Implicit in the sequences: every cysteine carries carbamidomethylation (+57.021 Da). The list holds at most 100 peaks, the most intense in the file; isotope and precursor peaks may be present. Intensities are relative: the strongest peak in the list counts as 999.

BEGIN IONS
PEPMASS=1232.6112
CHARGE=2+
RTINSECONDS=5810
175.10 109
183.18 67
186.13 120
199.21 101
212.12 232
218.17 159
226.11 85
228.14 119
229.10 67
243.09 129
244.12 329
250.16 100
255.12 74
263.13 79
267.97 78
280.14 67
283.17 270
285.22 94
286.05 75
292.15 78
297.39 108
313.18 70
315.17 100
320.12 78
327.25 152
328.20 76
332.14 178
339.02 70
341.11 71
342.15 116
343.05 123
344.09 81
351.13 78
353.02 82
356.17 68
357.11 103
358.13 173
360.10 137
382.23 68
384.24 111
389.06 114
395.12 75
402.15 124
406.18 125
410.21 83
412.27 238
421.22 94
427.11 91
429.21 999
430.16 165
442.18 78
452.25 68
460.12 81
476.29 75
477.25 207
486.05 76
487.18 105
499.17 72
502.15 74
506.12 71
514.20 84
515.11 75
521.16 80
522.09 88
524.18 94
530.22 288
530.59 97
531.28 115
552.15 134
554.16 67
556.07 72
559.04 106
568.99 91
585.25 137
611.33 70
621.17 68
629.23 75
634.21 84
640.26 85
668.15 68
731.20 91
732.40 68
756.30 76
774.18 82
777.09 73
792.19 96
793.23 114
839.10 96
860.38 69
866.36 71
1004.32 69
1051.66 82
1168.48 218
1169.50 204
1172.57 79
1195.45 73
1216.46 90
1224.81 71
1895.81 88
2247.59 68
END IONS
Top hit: VKDQNYYSVAVNAGYYVTPNAK (99%)
Modifications: none | Explained intensity: 28% | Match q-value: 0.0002 | From protein: Protease 7 (ompT, P09169) | Neutral mass: 2463.208 Da | Order not fixed by the main ion series: V1-K2, Q4-N5, Y6-A10, V11-Y16, A21-K22
Fragment annotation: 218.17 -> y2+, 332.14 -> y3+, 429.21 -> y4+, 530.22 -> y5+, 629.23 -> y6+, 228.14 -> b2+, 343.05 -> b3+, 585.25 -> b5+, 1168.48 -> b10+, 412.27 -> y4-NH3+, 611.33 -> y6-H2O+, 731.20 -> b6-NH3+, 315.17 -> a3+ or y3-NH3+, 430.16 -> y4+ isotope, 1169.50 -> b10+ isotope

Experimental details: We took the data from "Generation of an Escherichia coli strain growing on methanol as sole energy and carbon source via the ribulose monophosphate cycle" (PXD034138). Material from Escherichia coli was analysed. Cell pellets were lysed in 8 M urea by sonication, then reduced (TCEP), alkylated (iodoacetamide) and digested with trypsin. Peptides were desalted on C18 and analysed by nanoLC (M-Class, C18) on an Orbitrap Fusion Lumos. Conditions of this sample: material: cells. The digesting enzyme was trypsin. Instrument for these spectra: Orbitrap Fusion Lumos. MS2 resolution: low (0.5 m/z tolerance).